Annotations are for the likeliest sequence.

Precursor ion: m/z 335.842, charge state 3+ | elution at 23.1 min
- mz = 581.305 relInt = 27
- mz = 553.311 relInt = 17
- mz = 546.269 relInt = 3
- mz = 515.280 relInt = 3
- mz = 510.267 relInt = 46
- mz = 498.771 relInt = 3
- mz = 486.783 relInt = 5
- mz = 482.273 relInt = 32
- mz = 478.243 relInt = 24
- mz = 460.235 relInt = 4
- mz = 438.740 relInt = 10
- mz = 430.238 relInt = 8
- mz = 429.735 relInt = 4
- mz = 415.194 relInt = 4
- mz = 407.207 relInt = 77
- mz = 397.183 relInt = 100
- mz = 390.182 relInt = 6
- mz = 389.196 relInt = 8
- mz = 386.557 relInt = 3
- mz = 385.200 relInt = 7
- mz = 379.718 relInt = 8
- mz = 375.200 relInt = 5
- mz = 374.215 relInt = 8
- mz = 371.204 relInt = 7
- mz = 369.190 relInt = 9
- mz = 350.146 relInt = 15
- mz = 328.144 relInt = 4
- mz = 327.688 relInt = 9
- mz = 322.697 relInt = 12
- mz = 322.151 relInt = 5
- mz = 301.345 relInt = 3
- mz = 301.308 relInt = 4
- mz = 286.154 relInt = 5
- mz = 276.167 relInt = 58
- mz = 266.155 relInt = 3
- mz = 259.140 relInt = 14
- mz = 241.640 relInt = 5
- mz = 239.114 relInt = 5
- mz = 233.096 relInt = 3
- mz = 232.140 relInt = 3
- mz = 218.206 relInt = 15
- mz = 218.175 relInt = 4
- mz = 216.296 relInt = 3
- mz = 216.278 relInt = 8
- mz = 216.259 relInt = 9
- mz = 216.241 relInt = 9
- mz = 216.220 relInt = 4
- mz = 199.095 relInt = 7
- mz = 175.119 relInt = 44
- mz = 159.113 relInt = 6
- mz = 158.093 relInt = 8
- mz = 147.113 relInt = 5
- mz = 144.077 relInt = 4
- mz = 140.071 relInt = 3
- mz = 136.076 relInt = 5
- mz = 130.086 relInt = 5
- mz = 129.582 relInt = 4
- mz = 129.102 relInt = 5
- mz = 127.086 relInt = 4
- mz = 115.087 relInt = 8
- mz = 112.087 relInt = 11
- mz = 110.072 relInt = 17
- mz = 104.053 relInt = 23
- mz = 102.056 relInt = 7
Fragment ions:
y1	175.12
y2	276.17
y3	407.21
y4	478.24
y6²⁺	374.22
y7²⁺	438.74
b3	415.19
y1-NH3	158.09
y2-NH3	259.14
y2-H2O²⁺	129.58
y3-H2O	389.20
y3-NH3	390.18
y4-H2O	460.24
y7-H2O²⁺	429.74
b3-H2O	397.18
b3-H2O²⁺	199.10
b4-H2O	510.27
b5-H2O	581.31
a1	102.06
MT internal	233.10
imm. M	104.05
imm. R-NH3	112.09
Proposed sequence: EERLAMTR, probability 99%
Theoretical neutral mass: 1004.5073 Da
Backbone bonds with an ion: 7 of 7
From protein: Protein kinase C and casein kinase substrate in neurons protein 1 (Pacsin1, Q61644)
Neutral mass: 1004.504 Da

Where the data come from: The specimen is from Mus musculus. Conditions of this sample: strain: C57BL/10J; extract: SDS lysate, MED FASP LysC and trypsin digest. The protein sample was treated with trypsin for digestion. Mass spectrometer Q Exactive HF, fragmentation HCD.